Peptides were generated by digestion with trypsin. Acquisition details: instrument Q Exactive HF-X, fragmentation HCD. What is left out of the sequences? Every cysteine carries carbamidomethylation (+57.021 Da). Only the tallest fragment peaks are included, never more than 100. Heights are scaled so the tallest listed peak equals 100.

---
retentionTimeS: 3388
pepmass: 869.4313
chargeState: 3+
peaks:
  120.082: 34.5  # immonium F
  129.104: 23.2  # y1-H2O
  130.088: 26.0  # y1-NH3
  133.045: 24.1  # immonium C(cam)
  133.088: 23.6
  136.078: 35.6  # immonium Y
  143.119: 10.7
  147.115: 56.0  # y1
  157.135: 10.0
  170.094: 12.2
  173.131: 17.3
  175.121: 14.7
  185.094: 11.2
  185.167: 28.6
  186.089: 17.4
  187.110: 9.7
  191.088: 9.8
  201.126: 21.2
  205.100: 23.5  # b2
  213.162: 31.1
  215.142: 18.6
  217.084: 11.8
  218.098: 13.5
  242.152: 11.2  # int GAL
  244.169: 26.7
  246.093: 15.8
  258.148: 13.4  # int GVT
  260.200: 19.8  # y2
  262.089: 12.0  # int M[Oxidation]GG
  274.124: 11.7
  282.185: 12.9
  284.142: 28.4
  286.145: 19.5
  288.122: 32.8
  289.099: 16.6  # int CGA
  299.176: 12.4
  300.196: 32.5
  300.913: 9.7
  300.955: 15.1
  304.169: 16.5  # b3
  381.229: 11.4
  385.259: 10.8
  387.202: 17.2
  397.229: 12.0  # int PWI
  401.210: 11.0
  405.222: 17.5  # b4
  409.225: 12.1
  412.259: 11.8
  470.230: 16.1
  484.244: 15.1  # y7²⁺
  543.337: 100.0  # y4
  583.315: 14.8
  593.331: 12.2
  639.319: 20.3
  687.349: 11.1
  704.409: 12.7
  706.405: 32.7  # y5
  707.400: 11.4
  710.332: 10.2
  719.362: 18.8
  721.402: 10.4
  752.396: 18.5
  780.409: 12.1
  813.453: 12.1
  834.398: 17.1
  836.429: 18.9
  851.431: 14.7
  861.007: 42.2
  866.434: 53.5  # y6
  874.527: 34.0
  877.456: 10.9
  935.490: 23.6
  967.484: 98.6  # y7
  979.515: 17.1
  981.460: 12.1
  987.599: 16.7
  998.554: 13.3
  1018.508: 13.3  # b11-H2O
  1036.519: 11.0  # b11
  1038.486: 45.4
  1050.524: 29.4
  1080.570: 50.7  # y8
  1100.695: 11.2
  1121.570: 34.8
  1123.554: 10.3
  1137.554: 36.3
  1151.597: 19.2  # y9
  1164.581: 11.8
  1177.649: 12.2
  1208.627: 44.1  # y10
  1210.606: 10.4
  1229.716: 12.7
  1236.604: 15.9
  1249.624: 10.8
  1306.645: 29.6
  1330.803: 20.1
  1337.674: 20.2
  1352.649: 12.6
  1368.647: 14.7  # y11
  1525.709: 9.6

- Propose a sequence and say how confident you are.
  FGVTGLSM[Oxidation]GGITTCGALTCYPWIK, confident

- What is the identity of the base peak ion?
  For m/z 543.337, the assignment is y4: the last 4 residues (PWIK), charge 1+.

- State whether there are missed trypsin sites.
  Missed cleavages: none.